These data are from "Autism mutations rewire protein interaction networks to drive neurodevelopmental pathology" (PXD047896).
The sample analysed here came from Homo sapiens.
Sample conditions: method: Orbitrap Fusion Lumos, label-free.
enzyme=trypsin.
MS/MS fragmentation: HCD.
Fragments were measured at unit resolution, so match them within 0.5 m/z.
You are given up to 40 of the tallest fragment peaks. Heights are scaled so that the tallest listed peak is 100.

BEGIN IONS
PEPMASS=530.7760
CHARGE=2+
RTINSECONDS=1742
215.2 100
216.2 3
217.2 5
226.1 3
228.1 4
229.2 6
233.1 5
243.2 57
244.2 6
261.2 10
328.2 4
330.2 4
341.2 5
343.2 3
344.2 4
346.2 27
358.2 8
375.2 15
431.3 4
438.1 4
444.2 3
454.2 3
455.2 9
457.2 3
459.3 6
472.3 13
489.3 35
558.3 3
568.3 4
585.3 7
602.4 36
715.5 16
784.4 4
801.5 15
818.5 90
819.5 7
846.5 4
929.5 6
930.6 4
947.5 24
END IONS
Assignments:
261.2: y2+
375.2: y3+
489.3: y4+
602.4: y5+
715.5: y6+
818.5: y7+
947.5: y8+
243.2: b2+
346.2: b3+
459.3: b4+
472.3: y4-NH3+
585.3: y5-NH3+
801.5: y7-NH3+
929.5: y8-H2O+
226.1: b2-NH3+
328.2: b3-H2O+
215.2: a2+
431.3: a4+
358.2: y3-NH3+ or y6++
819.5: y7+ iso1
Ranking:
- LECLLNNNK, probability 0.99
Modifications: none | Monoisotopic mass: 1059.5383 Da | Cleavages seen: 7 of 8 | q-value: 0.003 | From protein: DDB1- and CUL4-associated factor 7 (DCAF7, P61962) | Position in protein: 107-115 | Organism: Homo sapiens | Measured neutral mass: 1059.537 Da